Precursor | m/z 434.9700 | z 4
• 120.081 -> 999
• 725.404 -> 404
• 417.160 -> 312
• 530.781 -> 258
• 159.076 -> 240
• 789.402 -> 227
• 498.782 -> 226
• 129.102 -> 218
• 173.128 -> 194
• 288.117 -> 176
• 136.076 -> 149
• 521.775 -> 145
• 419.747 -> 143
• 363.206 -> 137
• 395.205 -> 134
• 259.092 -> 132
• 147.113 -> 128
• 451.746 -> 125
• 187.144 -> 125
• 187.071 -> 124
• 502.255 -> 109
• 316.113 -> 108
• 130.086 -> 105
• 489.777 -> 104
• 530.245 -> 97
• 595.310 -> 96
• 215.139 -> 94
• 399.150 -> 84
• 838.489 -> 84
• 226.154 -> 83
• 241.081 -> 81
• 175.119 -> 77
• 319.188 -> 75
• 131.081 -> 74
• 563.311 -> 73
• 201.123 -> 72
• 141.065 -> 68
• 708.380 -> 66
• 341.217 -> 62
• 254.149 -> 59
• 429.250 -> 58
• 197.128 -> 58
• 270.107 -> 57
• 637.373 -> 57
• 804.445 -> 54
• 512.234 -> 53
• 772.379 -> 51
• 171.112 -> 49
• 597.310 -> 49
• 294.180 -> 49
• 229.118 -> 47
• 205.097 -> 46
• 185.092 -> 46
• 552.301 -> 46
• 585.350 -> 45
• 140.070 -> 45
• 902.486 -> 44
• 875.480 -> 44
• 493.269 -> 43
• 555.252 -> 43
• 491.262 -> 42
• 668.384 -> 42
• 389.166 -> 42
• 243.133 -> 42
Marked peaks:
  147.113 y1 +K
  585.350 y5
  789.402 y7 +GM(ox)
  395.205 y7^2
  902.486 y8 +I
  451.746 y8^2
  530.781 y10^2 +GT
  159.076 b2 +TG
  288.117 b3 +E
  417.160 b4 +E
  530.245 b5 +I
  129.102 y1-18
  130.086 y1-17
  201.123 y2-17
  668.384 y6-64
  725.404 y7-64
  772.379 y7-17
  363.206 y7-64^2
  838.489 y8-64
  419.747 y8-64^2
  493.269 y9-18^2
  498.782 y10-64^2
  521.775 y10-18^2
  595.310 y11-18^2
  141.065 b2-18
  270.107 b3-18
  399.150 b4-18
  512.234 b5-18
  131.081 a2
  389.166 a4
  171.112 internal IG
  187.071 internal GE
  187.144 internal TI-28
  197.128 internal TI-18
  205.097 internal FG
  215.139 internal TI
  241.081 internal EE-18
  243.133 internal EI
  259.092 internal EE
  316.113 internal GEE
  120.081 imm. F
Likeliest peptide: TGEEIFGTIGM(ox)RPNAK [99%]
PTMs: oxidation on M11
Molecular formula: C74H121N21O25S
Precursor mass error: -3.1 ppm
Cleavages seen: 9 of 15
Protein match: Protein arginine N-methyltransferase 1 (PRMT1, Q99873)
Neutral mass: 1735.851 Da
Order taken from the database: T1-G2, G7-T8, G10-M11, R12-A15

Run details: Taxon: Homo sapiens. Experimental condition: run type: fraction series; strain: HEK293; material: cells; dose: 250 µg peptide; fraction: 05. Digestion protease: trypsin. Precursor fragmentation: HCD.